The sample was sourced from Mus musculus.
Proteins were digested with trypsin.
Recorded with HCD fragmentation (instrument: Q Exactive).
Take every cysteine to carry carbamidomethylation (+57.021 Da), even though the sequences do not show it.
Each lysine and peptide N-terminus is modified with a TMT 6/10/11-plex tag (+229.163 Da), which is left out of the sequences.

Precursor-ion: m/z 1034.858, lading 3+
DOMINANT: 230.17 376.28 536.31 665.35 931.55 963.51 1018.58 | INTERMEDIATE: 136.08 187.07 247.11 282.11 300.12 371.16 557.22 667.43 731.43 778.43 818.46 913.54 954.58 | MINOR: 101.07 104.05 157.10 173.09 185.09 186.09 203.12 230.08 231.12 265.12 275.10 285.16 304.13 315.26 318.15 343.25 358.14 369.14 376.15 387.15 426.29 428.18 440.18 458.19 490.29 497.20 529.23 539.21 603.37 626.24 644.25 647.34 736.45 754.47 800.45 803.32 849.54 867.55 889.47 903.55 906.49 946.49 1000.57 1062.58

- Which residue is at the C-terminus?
  Lysine (K)

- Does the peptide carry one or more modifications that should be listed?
  Yes. Reportable: oxidation on M2.

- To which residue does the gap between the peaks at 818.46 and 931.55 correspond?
  That is a gap of 113.09, so it matches leucine or isoleucine (L/I) (residue mass 113.08).

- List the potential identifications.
  LM(+15.99)LQSISPSDAGEYTAMVGQLECK
Match confidence: very high, 99%

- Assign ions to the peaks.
  376.28 y1, 536.31 y2, 665.35 y3, 778.43 y4, 906.49 y5, 963.51 y6, 1062.58 y7, 343.25 b1, 490.29 b2, 603.37 b3, 731.43 b4, 818.46 b5, 931.55 b6, 1018.58 b7, 647.34 y3-H2O, 889.47 y5-NH3, 946.49 y6-NH3, 426.29 b2-CH4SO, 667.43 b4-CH4SO, 754.47 b5-CH4SO, 800.45 b5-H2O, 867.55 b6-CH4SO, 913.54 b6-H2O, 954.58 b7-CH4SO, 1000.57 b7-H2O, 315.26 a1, 903.55 a6, 157.10 VG internal, 173.09 TA internal, 185.09 SP internal, 186.09 GQ internal, 187.07 DA internal, 203.12 MV-CO internal, 231.12 MV internal, 247.11 YT-H2O internal, 265.12 YT internal, 282.11 PSD-H2O internal, 285.16 VGQ internal, 300.12 PSD internal, 304.13 TAM internal, 371.16 PSDA internal, 387.15 SPSD internal, 428.18 PSDAG internal, 557.22 PSDAGE internal, 101.07 immonium Q, 104.05 immonium M, 136.08 immonium Y, 230.17 intact tag

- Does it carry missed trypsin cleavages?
  Zero missed sites.

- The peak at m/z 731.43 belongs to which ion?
  m/z 731.43 is due to b4, that is, the first 4 residues (LMLQ), charge 1+.

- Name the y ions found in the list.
  y1, y2, y3, y4, y5, y6 and y7.

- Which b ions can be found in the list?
  b1, b2, b3, b4, b5, b6 and b7.